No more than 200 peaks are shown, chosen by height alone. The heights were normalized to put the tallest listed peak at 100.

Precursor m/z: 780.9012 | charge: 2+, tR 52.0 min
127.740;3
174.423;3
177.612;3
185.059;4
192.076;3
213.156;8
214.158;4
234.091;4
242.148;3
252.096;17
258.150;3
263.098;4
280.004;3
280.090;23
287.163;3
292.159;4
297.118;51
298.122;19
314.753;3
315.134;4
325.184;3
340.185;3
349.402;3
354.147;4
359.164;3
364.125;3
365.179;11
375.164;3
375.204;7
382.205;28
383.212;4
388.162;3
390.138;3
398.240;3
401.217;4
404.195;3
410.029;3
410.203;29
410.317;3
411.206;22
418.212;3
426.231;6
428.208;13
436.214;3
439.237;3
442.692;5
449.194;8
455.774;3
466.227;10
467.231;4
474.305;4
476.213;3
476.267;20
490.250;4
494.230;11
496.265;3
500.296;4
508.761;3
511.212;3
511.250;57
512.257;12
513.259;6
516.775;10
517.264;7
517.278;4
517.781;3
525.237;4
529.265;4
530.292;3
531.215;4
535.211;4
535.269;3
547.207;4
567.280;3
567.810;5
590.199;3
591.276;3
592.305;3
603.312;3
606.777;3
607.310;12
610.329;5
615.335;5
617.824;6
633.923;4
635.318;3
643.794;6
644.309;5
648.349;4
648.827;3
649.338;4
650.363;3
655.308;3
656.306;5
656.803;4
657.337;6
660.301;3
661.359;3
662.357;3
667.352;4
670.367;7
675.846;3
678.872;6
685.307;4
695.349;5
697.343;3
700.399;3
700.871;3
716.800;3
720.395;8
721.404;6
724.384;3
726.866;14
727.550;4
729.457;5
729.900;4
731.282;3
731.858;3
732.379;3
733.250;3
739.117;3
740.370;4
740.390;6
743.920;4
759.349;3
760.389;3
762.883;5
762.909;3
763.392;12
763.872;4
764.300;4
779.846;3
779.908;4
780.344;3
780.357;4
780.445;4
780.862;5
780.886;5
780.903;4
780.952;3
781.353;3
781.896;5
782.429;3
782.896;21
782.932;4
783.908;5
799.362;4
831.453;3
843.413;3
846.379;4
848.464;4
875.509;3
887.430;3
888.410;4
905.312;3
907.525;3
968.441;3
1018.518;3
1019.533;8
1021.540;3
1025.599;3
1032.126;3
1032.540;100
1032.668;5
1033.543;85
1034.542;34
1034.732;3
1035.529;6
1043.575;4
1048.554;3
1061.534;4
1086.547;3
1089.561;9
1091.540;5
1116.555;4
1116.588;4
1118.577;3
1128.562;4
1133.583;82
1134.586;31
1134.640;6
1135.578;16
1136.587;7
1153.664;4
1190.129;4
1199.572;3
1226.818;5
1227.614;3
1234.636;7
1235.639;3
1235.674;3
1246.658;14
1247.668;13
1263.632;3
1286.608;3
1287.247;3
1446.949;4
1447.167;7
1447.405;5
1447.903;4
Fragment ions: 476.267 -> y4+; 607.310 -> y5+ +M; 720.395 -> y6+ +I; 848.464 -> y7+ +Q; 1032.540 -> y9+ +PS; 516.775 -> y9++; 1133.583 -> y10+ +T; 1246.658 -> y11+ +L; 315.134 -> b2+ +(cam)-EQ; 428.208 -> b3+ +L; 529.265 -> b4+ +T; 1116.555 -> y10-NH3+; 615.335 -> y11-NH3++; 678.872 -> y12-H2O++; 297.118 -> b2-H2O+; 410.203 -> b3-H2O+; 511.250 -> b4-H2O+; 695.349 -> b6-H2O+; 780.903 -> precursor++; 242.148 -> internal QL; 426.231 -> internal PSQI; 644.309 -> internal PSQIMS; 298.122 -> b2-H2O+ isotope; 512.257 -> b4-H2O+ isotope; 513.259 -> b4-H2O+ 2nd isotope; 517.278 -> y9++ isotope; 517.781 -> y9++ 2nd isotope; 721.404 -> y6+ isotope; 1033.543 -> y9+ isotope; 1034.542 -> y9+ 2nd isotope; 1134.586 -> y10+ isotope; 1247.668 -> y11+ isotope
Match: (cam)-EQLTPSQIMSLEK
Estimated confidence: weak, 60%
Competing matches: E(cam)QLTPSQIMSLEK [very weak, 5%]; something unlisted [very weak, 35%]
Positional isomers that this scan does not fully resolve.
Neutral mass: 1559.788 Da

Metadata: Organism of origin: Homo sapiens. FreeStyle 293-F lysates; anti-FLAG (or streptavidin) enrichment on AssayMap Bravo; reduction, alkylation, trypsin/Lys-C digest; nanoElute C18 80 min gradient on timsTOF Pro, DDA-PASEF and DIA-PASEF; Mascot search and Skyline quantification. Recorded for this sample: strain: FreeStyle 293-F; material: cells; treatment: biotinylated GCGR agonist; dose: 1 µM; time: 10 min. Protease for the digest: trypsin.